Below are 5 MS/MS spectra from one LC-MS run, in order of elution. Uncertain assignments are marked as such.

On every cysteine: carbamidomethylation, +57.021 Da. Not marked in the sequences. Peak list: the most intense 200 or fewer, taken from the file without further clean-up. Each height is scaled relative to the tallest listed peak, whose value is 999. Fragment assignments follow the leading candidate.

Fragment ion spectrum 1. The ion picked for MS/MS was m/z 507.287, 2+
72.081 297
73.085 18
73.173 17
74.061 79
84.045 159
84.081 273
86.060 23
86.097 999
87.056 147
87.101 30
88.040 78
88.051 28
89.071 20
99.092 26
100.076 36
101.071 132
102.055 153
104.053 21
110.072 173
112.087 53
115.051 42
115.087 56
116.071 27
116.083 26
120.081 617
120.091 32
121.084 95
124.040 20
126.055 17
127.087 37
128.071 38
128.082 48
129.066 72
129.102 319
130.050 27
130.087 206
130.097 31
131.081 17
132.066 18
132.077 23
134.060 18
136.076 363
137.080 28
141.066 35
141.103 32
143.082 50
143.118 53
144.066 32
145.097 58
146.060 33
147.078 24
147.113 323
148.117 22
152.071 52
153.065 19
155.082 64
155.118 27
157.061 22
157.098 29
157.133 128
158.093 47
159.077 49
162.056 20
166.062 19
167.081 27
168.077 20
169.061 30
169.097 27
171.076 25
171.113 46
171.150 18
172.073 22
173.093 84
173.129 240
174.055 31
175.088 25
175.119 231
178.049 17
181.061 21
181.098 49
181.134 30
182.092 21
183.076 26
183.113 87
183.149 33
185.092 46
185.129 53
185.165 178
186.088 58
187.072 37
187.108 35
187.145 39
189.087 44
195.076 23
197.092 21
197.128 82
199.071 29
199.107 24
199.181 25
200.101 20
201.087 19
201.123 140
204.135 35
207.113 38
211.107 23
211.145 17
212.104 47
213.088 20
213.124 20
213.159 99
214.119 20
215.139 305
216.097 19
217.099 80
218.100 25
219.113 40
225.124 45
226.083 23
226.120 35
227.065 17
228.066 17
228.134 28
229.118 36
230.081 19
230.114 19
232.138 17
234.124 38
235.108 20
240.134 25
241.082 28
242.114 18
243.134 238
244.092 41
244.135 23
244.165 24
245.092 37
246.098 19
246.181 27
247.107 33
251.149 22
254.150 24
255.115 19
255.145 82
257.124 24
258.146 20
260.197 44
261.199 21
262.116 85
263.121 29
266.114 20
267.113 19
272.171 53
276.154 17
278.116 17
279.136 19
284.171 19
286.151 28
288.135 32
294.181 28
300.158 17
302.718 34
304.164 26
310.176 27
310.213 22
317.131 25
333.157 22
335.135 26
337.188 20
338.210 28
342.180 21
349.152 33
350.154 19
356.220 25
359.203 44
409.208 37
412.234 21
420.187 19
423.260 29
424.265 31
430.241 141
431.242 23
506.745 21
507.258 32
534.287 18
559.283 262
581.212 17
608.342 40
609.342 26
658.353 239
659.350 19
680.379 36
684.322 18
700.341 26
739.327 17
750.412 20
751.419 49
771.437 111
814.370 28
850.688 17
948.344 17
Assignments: 175.119 = y1 | 272.171 = y2 | 359.203 = y3 | 430.241 = y4 | 559.283 = y5 | 658.353 = y6 | 771.437 = y7 | 243.134 = b2 | 356.220 = b3 | 158.093 = y1-NH3 | 255.145 = y2-NH3 | 342.180 = y3-NH3 | 412.234 = y4-H2O | 207.113 = y4-NH3^2 | 225.124 = b2-H2O | 338.210 = b3-H2O | 102.055 = a1 | 215.139 = a2 | 300.158 = int(VEA) | 72.081 = V immonium | 84.045 = E-H2O immonium | 86.097 = L/I immonium | 112.087 = R-NH3 immonium | 73.085 = V immonium iso1 | 87.101 = L/I immonium iso1 | 244.135 = b2 iso1 | 431.242 = y4 iso1
Peptide call: ELIVEASPR, probability 0.99

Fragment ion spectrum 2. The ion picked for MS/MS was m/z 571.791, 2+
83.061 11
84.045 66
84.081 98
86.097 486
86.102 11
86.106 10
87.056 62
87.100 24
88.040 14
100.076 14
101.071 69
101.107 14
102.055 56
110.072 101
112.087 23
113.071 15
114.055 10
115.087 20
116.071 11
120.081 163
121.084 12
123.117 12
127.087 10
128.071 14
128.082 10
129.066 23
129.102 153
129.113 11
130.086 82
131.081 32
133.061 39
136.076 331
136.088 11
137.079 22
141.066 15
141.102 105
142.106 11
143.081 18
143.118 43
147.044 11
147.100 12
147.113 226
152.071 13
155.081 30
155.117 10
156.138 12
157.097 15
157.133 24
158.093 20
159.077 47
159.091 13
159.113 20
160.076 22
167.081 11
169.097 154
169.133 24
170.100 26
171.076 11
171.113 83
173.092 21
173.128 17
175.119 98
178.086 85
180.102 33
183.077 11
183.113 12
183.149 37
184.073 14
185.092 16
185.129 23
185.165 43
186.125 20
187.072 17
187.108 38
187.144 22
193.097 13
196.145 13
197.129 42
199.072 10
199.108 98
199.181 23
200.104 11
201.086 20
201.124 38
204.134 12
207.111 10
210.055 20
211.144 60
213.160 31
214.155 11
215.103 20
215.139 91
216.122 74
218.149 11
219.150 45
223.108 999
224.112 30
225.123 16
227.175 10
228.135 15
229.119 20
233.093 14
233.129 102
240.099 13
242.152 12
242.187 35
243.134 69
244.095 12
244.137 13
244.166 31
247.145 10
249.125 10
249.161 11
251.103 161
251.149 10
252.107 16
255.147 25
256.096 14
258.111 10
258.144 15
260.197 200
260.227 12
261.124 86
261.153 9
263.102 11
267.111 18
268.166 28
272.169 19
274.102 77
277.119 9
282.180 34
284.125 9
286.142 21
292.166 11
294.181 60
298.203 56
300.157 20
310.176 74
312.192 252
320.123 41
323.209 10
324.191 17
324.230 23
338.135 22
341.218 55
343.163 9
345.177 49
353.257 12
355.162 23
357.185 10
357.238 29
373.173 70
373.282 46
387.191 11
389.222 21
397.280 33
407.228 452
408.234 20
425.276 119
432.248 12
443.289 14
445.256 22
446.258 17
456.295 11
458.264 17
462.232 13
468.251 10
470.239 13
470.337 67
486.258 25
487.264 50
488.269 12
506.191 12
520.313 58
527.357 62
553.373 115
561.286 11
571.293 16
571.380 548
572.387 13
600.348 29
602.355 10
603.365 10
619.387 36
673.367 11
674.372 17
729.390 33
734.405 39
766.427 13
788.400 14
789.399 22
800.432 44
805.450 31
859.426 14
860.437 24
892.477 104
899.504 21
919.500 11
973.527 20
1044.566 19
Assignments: 147.113 = y1 | 310.176 = y2 | 407.228 = y3 | 520.313 = y4 | 619.387 = y5 | 734.405 = y6 | 805.450 = y7 | 892.477 = y8 | 251.103 = b2 | 338.135 = b3 | 129.102 = y1-H2O | 130.086 = y1-NH3 | 292.166 = y2-H2O | 389.222 = y3-H2O | 602.355 = y5-NH3 | 233.093 = b2-H2O | 320.123 = b3-H2O | 506.191 = b5-H2O | 223.108 = a2 | 131.081 = int(SA-CO) | 141.066 = int(SA-H2O) | 159.077 = int(SA) | 183.149 = int(LP-CO) | 185.165 = int(VL-CO) | 187.072 = int(AD) | 187.108 = int(DV-CO) | 211.144 = int(LP) | 213.160 = int(VL) | 215.103 = int(DV) | 233.129 = int(PY-CO) | 261.124 = int(PY) | 274.102 = int(SAD) | 286.142 = int(ADV) | 373.173 = int(SADV) | 84.081 = K-NH3 immonium | 86.097 = L/I immonium | 88.040 = D immonium | 101.107 = K immonium | 136.076 = Y immonium | 137.079 = Y immonium iso1 | 224.112 = a2 iso1 | 252.107 = b2 iso1 | 408.234 = y3 iso1
Peptide call: SYSADVLPYK, probability 0.99

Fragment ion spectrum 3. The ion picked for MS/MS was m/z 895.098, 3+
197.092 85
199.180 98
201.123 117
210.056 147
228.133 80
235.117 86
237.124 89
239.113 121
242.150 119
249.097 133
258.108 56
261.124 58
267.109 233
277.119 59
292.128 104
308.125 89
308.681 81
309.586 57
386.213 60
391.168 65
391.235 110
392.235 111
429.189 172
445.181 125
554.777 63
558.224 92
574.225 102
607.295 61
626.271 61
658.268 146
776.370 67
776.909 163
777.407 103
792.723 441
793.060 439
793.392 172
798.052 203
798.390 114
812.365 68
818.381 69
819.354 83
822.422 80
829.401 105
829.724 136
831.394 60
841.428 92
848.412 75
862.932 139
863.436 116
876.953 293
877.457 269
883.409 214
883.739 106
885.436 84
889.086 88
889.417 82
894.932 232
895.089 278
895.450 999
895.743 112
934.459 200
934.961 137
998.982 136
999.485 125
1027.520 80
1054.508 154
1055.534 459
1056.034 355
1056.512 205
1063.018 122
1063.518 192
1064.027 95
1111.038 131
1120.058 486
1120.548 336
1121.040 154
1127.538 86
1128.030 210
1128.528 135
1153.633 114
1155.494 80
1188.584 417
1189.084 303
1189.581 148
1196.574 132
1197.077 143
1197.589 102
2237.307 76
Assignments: 1153.633 = y10 | 776.909 = y14^2 | 841.428 = y15^2 | 876.953 = y16^2 | 934.459 = y17^2 | 998.982 = y18^2 | 1055.534 = y19^2 | 1120.058 = y20^2 | 1196.574 = y21^2 | 798.052 = y21^3 | 292.128 = b2 | 445.181 = b3 | 574.225 = b4 | 1111.038 = y20-H2O^2 | 889.086 = p-H2O^3 | 895.089 = p^3 | 258.108 = int(AEG) | 777.407 = y14^2 iso1 | 798.390 = y21^3 iso1 | 877.457 = y16^2 iso1 | 889.417 = p-H2O^3 iso1 | 934.961 = y17^2 iso1 | 999.485 = y18^2 iso1 | 1056.034 = y19^2 iso1 | 1197.077 = y21^2 iso1 | 1197.589 = y21^2 iso2
Peptide call: YQH(+15.99)ELEDAEGRADQAESSLHLIR, probability 0.40

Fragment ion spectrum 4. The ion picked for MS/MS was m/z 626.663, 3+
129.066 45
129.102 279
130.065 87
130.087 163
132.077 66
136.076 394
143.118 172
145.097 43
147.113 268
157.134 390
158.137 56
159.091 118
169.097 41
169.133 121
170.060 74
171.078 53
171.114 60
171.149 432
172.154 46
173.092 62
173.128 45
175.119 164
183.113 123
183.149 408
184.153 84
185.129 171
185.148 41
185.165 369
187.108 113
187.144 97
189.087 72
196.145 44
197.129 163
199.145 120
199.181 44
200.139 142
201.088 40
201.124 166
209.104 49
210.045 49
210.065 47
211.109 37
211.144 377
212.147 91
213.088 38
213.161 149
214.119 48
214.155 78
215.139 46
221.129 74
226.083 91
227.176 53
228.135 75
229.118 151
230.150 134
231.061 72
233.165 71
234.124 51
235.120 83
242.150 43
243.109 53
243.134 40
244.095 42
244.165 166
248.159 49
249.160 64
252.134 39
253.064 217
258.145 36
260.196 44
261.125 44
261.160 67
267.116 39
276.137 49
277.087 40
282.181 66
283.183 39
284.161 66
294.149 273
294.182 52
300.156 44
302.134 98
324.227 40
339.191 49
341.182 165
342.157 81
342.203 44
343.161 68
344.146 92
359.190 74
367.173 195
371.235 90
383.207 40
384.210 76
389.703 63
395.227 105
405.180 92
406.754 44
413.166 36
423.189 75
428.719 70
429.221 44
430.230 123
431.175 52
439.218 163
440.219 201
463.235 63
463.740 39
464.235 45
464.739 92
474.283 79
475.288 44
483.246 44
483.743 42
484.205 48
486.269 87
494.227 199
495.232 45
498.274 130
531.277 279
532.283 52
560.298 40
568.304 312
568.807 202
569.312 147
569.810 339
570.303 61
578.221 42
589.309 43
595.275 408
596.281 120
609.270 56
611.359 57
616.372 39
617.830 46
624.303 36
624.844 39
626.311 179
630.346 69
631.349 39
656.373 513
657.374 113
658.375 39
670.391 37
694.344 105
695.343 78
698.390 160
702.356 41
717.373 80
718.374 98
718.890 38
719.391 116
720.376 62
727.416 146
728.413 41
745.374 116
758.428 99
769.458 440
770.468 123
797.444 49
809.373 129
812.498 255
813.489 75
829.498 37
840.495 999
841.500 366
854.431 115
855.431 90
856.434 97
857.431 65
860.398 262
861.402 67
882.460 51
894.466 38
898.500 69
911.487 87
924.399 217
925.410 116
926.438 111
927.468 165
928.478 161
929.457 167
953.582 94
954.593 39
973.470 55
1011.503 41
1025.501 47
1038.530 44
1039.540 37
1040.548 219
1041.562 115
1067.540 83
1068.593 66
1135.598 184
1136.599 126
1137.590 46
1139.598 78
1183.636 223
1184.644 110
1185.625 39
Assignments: 147.113 = y1 | 294.149 = y2 | 423.189 = y3 | 494.227 = y4 | 595.275 = y5 | 694.344 = y6 | 809.373 = y7 | 924.399 = y8 | 171.114 = b2 | 656.373 = b6 | 769.458 = b7 | 840.495 = b8 | 953.582 = b9 | 1183.636 = b11 | 129.102 = y1-H2O | 130.087 = y1-NH3 | 230.150 = y2-CH4SO | 276.137 = y2-H2O | 359.190 = y3-CH4SO | 405.180 = y3-H2O | 430.230 = y4-CH4SO | 531.277 = y5-CH4SO | 630.346 = y6-CH4SO | 745.374 = y7-CH4SO | 860.398 = y8-CH4SO | 718.890 = b14-H2O^2 | 143.118 = a2 | 244.165 = a3 | 812.498 = a8 | 300.156 = int(DLA) | 302.134 = int(TAE) | 342.203 = int(LDL) | 344.146 = int(IDD) | 431.175 = int(DDVT) | 486.269 = int(TRLD) | 495.232 = y4 iso1 | 532.283 = y5-CH4SO iso1 | 596.281 = y5 iso1 | 631.349 = y6-CH4SO iso1 | 657.374 = b6 iso1 | 658.375 = b6 iso2 | 695.343 = y6 iso1 | 719.391 = b14-H2O^2 iso1 | 770.468 = b7 iso1 | 841.500 = b8 iso1 | 861.402 = y8-CH4SO iso1 | 925.410 = y8 iso1 | 954.593 = b9 iso1 | 1184.644 = b11 iso1
Peptide call: GITRLDLAIDDVTAEM(+15.99)K via the M+1 peak, probability 0.99

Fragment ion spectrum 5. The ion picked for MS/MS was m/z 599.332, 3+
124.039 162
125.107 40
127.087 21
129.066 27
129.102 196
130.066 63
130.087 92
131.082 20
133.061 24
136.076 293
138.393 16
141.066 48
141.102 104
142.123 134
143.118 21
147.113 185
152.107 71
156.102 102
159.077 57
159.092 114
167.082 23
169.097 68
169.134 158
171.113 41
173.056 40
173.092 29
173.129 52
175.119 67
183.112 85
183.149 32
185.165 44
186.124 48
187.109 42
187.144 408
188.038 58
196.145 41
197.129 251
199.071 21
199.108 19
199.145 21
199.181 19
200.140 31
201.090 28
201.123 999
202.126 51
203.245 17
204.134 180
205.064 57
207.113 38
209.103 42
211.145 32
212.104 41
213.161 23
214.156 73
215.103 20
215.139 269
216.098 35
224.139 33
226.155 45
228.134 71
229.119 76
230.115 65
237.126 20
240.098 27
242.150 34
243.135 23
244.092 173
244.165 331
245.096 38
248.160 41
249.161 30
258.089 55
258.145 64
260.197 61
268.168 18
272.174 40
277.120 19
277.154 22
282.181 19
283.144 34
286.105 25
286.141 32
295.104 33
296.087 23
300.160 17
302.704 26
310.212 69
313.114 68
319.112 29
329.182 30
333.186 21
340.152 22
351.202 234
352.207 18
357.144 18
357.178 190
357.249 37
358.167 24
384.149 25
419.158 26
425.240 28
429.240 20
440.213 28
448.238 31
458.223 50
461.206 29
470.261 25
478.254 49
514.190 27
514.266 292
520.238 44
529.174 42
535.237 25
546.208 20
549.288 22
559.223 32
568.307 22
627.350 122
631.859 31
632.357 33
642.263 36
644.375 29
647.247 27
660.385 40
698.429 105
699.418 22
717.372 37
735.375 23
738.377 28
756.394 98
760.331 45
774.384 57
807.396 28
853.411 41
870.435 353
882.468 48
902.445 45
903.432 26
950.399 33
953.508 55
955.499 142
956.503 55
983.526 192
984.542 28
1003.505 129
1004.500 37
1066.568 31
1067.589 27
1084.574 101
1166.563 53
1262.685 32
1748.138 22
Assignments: 147.113 = y1 | 244.165 = y2 | 187.109 = y3^2 | 300.160 = y5^2 | 983.526 = y9 | 549.288 = y10^2 | 228.134 = b2 | 470.261 = b9^2 | 129.102 = y1-H2O | 130.087 = y1-NH3 | 226.155 = y2-H2O | 200.140 = a2
Peptide call: QVGQKRNGAQKPEEPK via the M+2 peak, probability 0.30

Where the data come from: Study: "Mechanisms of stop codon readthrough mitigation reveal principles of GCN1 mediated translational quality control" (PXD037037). Organisms in this study: Caenorhabditis elegans and Homo sapiens. Protein cleavage by trypsin. Tandem mass spectra were obtained on Q Exactive HF by means of HCD fragmentation.